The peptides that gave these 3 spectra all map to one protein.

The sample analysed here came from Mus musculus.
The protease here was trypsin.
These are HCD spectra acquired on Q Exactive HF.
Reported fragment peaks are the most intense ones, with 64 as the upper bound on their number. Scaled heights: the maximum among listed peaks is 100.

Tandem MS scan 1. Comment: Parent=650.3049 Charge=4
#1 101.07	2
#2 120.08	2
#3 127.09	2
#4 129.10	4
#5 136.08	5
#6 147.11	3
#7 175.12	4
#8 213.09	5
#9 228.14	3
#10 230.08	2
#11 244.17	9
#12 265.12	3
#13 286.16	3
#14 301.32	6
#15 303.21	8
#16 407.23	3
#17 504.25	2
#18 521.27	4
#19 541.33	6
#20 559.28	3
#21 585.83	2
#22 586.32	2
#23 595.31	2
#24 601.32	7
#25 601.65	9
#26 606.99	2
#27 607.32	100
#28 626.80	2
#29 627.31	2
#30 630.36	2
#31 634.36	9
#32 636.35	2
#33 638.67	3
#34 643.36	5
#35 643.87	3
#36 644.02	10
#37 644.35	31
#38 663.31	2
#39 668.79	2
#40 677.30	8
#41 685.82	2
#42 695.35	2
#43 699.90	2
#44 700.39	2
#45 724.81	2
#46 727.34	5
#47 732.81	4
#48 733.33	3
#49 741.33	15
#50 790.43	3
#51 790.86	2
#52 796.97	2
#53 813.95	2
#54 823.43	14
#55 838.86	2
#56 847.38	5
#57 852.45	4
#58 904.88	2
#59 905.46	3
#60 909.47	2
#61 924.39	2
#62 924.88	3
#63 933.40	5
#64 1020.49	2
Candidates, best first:
1) NDVCRPGRYYEQPDN[Deamidated]GVLNYPK (almost certain)
Identified fragments: 101.07 -> imm(Q) | 129.10 -> y1-H2O | 136.08 -> imm(Y) | 147.11 -> y1 | 230.08 -> b2 | 244.17 -> y2 | 407.23 -> y3 | 504.25 -> y4-NH3 | 521.27 -> y4 | 559.28 -> y10++ | 634.36 -> y5 | 668.79 -> b11-NH3++ | 677.30 -> b11++ | 732.81 -> b12-NH3++ | 741.33 -> b12++ | 790.43 -> y7 | 838.86 -> b14-NH3++ | 847.38 -> b14++ | 904.88 -> b15++ | 905.46 -> y8 | 924.39 -> b16-H2O++ | 924.88 -> b16-NH3++ | 933.40 -> b16++ | 1020.49 -> y9

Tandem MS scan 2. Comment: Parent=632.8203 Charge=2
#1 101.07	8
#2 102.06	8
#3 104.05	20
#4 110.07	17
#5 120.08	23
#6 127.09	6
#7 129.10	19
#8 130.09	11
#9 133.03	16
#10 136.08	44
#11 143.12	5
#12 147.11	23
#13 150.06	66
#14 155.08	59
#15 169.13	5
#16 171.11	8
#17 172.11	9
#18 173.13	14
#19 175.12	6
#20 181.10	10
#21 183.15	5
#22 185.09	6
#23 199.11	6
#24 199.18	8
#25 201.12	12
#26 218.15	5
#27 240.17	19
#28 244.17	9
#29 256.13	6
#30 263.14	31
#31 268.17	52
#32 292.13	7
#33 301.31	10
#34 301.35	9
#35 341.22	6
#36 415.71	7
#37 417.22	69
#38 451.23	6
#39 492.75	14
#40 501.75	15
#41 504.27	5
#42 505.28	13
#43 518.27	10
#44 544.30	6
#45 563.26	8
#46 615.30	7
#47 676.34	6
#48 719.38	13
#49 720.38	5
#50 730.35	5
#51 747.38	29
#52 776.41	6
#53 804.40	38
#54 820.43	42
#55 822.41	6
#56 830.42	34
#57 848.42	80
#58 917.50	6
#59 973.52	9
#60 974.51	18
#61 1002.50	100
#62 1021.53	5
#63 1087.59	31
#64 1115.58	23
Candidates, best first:
1) YQDRLATPGLM (almost certain)
Identified fragments: 101.07 -> imm(Q) | 104.05 -> imm(M) | 127.09 -> int(PG-CO) | 136.08 -> imm(Y) | 143.12 -> int(GL-CO) | 150.06 -> y1 | 155.08 -> int(PG) | 171.11 -> int(GL) | 181.10 -> int(TP-H2O) | 199.11 -> int(TP) | 256.13 -> int(TPG) | 263.14 -> y2 | 268.17 -> int(PGL) | 292.13 -> b2 | 415.71 -> b7-H2O++ | 417.22 -> y4 | 492.75 -> b9-H2O++ | 501.75 -> b9++ | 518.27 -> y5 | 563.26 -> b4 | 676.34 -> b5 | 719.38 -> a6 | 730.35 -> b6-NH3 | 747.38 -> b6 | 820.43 -> a7 | 830.42 -> b7-H2O | 848.42 -> b7 | 973.52 -> y9 | 974.51 -> a9 | 1002.50 -> b9 | 1087.59 -> a10 | 1115.58 -> b10

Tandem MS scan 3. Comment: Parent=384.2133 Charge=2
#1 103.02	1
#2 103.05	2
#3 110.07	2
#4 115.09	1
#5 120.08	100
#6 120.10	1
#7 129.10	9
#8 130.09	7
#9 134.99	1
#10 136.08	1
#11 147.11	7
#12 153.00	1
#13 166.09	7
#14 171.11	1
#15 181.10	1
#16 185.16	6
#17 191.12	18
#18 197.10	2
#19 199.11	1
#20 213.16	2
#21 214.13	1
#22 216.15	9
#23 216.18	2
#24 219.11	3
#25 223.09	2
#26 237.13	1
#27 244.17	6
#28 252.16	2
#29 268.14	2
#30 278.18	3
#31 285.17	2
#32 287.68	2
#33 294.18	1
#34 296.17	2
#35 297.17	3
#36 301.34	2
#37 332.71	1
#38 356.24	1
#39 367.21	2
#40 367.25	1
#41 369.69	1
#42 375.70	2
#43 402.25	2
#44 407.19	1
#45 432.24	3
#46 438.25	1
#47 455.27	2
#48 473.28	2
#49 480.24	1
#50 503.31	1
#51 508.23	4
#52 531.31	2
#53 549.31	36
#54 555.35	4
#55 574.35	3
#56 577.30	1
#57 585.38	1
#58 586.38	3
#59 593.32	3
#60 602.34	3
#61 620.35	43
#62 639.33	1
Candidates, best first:
1) FAGRVAF (highly likely)
Identified fragments: 120.08 -> imm(F) | 166.09 -> y1 | 171.11 -> int(VA) | 191.12 -> a2 | 214.13 -> int(GR) | 219.11 -> b2 | 285.17 -> int(AGR) | 375.70 -> p-NH3++ | 432.24 -> b4 | 503.31 -> a5 | 531.31 -> b5 | 549.31 -> y5 | 574.35 -> a6 | 602.34 -> b6 | 620.35 -> y6

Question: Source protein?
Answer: Sodium/potassium-transporting ATPase subunit beta-2 (Atp1b2, P14231).

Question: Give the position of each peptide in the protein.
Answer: YQDRLATPGLM (73-83), NDVCRPGRYYEQPDNGVLNYPK (126-147), FAGRVAF (277-283).

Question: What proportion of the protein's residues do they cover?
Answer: 14% of the sequence (40 out of 290 residues).